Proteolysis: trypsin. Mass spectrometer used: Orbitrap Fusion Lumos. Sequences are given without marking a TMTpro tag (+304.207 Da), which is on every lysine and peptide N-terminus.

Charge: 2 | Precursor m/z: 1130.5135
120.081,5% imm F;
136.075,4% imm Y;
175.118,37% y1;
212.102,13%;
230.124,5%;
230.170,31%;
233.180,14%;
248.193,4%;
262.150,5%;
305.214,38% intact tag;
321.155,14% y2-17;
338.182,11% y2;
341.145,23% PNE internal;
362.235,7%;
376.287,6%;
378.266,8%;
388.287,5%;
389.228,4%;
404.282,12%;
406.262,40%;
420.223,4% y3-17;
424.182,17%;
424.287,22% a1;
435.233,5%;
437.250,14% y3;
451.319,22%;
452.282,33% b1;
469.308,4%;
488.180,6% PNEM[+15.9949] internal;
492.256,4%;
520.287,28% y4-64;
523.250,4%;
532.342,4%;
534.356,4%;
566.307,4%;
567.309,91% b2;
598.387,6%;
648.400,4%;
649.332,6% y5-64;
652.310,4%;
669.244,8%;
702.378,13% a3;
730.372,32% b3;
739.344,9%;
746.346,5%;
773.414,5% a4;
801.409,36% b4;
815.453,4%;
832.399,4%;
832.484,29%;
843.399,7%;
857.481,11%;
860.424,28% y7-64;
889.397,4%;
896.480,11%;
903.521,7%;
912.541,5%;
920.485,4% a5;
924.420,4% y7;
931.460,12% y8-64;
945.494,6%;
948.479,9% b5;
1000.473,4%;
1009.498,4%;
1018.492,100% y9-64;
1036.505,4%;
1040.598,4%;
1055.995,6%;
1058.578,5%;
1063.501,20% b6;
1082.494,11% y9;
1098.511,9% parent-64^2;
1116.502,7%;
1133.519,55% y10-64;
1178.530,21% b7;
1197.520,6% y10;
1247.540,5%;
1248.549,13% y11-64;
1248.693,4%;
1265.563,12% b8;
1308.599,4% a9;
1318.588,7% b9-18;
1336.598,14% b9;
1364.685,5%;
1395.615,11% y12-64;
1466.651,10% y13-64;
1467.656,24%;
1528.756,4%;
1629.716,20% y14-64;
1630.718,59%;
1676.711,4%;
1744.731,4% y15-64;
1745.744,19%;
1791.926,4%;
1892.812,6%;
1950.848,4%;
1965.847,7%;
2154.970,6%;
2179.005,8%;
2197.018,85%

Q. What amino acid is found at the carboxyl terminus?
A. The residue is arginine (R).

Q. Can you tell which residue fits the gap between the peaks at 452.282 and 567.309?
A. The step is 115.027; aspartate (D) has residue mass 115.027 and matches it.

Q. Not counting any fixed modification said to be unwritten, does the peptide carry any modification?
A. Yes, it carries oxidation on M13.

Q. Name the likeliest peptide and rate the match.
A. FDYAFDDSAPNEM[+15.9949]VYR
Reliability: 0.99
Also possible: n/a

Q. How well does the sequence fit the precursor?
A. The calculated m/z comes out at 1130.5130, for an error of +0.4 ppm.

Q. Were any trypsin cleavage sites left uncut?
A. Count: 0.